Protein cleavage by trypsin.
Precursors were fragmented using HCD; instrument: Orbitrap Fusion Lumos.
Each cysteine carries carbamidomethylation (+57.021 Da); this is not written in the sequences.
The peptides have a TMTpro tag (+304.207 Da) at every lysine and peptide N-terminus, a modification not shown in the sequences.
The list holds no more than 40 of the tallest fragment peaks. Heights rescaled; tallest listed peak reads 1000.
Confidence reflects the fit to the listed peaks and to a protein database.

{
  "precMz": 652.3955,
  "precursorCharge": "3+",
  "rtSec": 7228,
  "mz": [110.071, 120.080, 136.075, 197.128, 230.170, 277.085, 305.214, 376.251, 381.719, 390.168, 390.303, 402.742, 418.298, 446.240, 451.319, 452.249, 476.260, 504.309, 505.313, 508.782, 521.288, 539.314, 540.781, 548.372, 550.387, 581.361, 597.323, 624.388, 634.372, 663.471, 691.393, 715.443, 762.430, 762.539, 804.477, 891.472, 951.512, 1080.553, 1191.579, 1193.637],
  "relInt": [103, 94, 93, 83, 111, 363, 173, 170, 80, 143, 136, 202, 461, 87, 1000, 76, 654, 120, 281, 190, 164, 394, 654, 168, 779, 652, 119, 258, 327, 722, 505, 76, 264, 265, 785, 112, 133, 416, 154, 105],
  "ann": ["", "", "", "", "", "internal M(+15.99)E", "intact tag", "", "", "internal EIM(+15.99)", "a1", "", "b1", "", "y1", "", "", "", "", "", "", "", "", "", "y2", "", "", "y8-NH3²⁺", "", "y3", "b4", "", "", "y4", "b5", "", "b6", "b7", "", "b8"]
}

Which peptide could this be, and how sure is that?
1) ISGEIM(+15.99)ELVLVK, very high, 98%

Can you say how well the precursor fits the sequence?
Error in ppm: -1.2 (calculated m/z 652.3963).

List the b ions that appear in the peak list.
b1, b4, b5, b6, b7 and b8.

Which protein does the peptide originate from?
Intermembrane lipid transfer protein VPS13C (VPS13C, Q709C8), residues 2706 to 2717.